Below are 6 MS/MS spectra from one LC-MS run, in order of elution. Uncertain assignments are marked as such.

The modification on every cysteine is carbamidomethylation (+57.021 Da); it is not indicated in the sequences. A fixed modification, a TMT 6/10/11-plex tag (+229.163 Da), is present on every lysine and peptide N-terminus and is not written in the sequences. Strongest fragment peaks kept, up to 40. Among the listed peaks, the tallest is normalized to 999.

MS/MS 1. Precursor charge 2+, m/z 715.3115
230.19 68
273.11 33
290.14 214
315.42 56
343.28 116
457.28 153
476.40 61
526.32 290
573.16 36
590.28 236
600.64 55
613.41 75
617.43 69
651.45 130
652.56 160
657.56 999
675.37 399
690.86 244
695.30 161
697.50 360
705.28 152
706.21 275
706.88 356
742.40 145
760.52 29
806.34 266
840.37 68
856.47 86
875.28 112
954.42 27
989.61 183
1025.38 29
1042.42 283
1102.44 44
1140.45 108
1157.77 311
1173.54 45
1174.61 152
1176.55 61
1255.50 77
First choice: LNS(ph)SENGEDR (0.98)
Calculated monoisotopic mass: 1428.6085 Da | Protein match: Arginine/serine-rich coiled-coil protein 2 (RSRC2, Q7L4I2)
Labelled peaks: y2-17 (273.11) | y2 (290.14) | a1 (315.42) | b1 (343.28) | b2 (457.28) | y4 (476.40) | b3-98 (526.32) | y5-17 (573.16) | y5 (590.28) | b4-98 (613.41) | parent-18^2 (706.21) | b5-98 (742.40) | y7 (806.34) | b5 (840.37) | b6-98 (856.47) | y8-98 (875.28) | b6 (954.42) | b8-98 (1042.42) | b8 (1140.45) | b9 (1255.50)

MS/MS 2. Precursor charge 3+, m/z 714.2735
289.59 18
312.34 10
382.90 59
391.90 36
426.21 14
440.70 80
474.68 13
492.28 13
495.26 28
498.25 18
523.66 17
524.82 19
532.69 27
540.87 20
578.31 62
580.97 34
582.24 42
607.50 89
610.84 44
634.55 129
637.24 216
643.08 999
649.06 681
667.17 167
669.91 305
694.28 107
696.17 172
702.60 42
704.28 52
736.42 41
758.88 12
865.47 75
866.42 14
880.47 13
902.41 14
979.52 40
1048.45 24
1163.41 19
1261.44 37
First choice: YVDEENS(ph)DGETS(ph)NHR (0.75) / YVDEENS(ph)DGET(ph)SNHR (0.15)
Localization is not certain.
Protein match: Protein KRI1 homolog (KRI1, Q8N9T8)
Labelled peaks under the best match: y7-98^2 (391.90) | y7^2 (440.70) | y4-98 (495.26) | y9-98^2 (532.69) | b3 (607.50) | b9-98^2 (610.84) | y5 (694.28) | b4 (736.42) | b5 (865.47) | b5 13C (866.42) | y7 (880.47) | b6 (979.52) | b7-98 (1048.45) | b8 (1261.44)

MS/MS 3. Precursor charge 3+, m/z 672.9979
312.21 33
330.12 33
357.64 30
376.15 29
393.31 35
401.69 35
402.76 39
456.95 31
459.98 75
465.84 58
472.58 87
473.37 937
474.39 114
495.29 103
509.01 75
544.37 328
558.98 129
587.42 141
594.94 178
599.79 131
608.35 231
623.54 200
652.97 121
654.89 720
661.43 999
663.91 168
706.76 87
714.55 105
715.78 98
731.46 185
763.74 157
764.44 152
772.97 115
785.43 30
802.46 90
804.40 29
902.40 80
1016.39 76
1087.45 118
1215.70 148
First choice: TES(ph)FQNAQAGSNPK (0.95) / T(ph)ESFQNAQAGSNPK (0.05)
Localization is not certain.
Calculated monoisotopic mass: 2015.9719 Da | Protein match: A-kinase anchor protein 1, mitochondrial (AKAP1, Q92667)
Labelled peaks under the best match: y1 (376.15) | y6^2 (401.69) | b5-98^2 (402.76) | y7-18^2 (456.95) | y7^2 (465.84) | y2 (473.37) | y2 13C (474.39) | b7-98^2 (495.29) | b7^2 (544.37) | y3 (587.42) | b9-98^2 (594.94) | b8^2 (608.35) | b10-98^2 (623.54) | b11-18^2 (706.76) | y5 (731.46) | b12^2 (772.97) | y6-17 (785.43) | y6 (802.46) | b5-98 (804.40) | b5 (902.40) | b6 (1016.39) | b7 (1087.45)

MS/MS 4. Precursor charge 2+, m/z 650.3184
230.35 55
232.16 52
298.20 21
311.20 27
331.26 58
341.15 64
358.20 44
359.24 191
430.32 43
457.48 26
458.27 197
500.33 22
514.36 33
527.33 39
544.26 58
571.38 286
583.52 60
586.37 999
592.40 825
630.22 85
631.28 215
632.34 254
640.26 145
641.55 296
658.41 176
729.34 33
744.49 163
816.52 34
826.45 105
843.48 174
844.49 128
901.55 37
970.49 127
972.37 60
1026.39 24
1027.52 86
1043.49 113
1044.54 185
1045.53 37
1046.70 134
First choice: EVISWGS(ph)GR (0.99)
Calculated monoisotopic mass: 1298.6223 Da | Protein match: Ataxin-2 (ATXN2, Q99700)
Labelled peaks: y2 (232.16) | a1 (331.26) | y4-98 (358.20) | b1 (359.24) | a2 (430.32) | b2 (458.27) | y5-98 (544.26) | b3 (571.38) | y6-98 (631.28) | parent-18^2 (641.55) | b4 (658.41) | y6 (729.34) | y7-98 (744.49) | a5 (816.52) | b5-18 (826.45) | y8-98 (843.48) | b5 (844.49) | b6 (901.55) | b7-98 (970.49) | b8-98 (1027.52)

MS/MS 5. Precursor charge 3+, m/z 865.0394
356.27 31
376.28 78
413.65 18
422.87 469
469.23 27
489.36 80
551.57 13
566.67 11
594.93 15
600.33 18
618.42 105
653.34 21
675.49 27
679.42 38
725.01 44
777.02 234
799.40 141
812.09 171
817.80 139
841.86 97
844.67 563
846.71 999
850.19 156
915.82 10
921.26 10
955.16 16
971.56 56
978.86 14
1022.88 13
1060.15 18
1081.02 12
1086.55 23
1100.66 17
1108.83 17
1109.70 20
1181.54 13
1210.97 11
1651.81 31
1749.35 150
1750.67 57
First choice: SAYQEYDS(ph)DS(ph)DVPEELK (0.95)
Calculated monoisotopic mass: 2592.0963 Da | Protein match: Syndetin (VPS50, Q96JG6)
Labelled peaks: y1 (376.28) | y5^2 (422.87) | y2 (489.36) | y3 (618.42) | b4 (679.42) | b11-98^2 (777.02) | y11^2 (812.09) | y5 (844.67) | b6 (971.56) | b7 (1086.55) | b16^2 (1109.70) | b12-98 (1651.81)

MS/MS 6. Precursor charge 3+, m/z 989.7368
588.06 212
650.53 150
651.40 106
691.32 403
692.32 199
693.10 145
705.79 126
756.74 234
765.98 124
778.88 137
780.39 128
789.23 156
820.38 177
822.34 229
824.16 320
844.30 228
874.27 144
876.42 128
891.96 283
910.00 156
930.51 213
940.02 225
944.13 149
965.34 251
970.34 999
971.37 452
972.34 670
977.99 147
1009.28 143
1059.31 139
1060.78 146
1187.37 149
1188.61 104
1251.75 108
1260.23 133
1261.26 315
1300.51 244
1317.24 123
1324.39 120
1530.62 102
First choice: SSS(ph)DDEEQLTELDEEMENEICR (0.40) / SS(ph)SDDEEQLTELDEEMENEICR (0.35) / S(ph)SSDDEEQLTELDEEMENEICR (0.15)
Localization is not certain.
Protein match: Protein SAAL1 (SAAL1, Q96ER3)
Labelled peaks under the best match: y5 (691.32) | y5 13C (692.32) | b11^2 (765.98) | y6 (820.38) | b12^2 (822.34) | b15^2 (1009.28) | b7 (1059.31) | b8 (1187.37) | b9 (1300.51) | b20^2 or y21-18^2 (1317.24) | y10 (1324.39) | b11 (1530.62)

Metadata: The sample is from Homo sapiens. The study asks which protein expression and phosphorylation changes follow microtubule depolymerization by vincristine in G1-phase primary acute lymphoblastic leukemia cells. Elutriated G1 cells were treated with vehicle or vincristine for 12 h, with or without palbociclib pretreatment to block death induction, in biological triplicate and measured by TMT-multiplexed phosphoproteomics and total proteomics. The peptides come from proteins digested with trypsin. Spectra were acquired on Orbitrap Fusion Lumos. MS2 resolution: low (0.5 m/z tolerance).